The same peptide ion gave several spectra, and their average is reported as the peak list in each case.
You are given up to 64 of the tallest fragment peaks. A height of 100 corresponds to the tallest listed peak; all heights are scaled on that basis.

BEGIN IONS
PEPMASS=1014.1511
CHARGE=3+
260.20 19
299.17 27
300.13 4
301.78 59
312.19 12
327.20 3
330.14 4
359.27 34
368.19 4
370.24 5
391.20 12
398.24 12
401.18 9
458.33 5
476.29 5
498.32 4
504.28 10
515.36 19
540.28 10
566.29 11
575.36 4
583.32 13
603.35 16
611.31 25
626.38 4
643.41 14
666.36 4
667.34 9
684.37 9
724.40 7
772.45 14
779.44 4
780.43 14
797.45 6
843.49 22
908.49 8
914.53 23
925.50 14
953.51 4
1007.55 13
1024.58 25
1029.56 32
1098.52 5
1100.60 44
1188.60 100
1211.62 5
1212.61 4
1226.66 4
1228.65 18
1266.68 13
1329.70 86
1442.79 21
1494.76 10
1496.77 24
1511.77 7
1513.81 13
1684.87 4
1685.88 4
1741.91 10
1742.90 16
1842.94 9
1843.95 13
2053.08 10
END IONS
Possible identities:
1) LQVGNAS[Phospho]GT[Phospho]PITGGNAITQADAAEQGVVIK [moderate, 80%]
2) LQVGNASGT[Phospho]PIT[Phospho]GGNAITQADAAEQGVVIK [very low, 15%]
The site of the modification is ambiguous.
Explained peaks (best match): y2 = 260.20; int. NAI = 299.17; int. GGNA = 300.13; int. PIT = 312.19; int. TGGN = 330.14; y3 = 359.27; a4 = 370.24; b4 = 398.24; y4 = 458.33; y5 = 515.36; int. PITGGN = 540.28; b6-NH3 = 566.29; b6 = 583.32; y6-NH3 = 626.38; y6 = 643.41; y7 = 772.45; y8 = 843.49; y9 = 914.53; y10 = 1029.56; y11 = 1100.60; y12-NH3 = 1211.62; y12-NH3 isotope = 1212.61; y12 = 1228.65; y13 = 1329.70; y14 = 1442.79; y18 = 1741.91; y18 isotope = 1742.90; y19 = 1842.94; y19 isotope = 1843.95; y21 = 2053.08

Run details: Taxon: Escherichia coli. Fragmentation technique: HCD.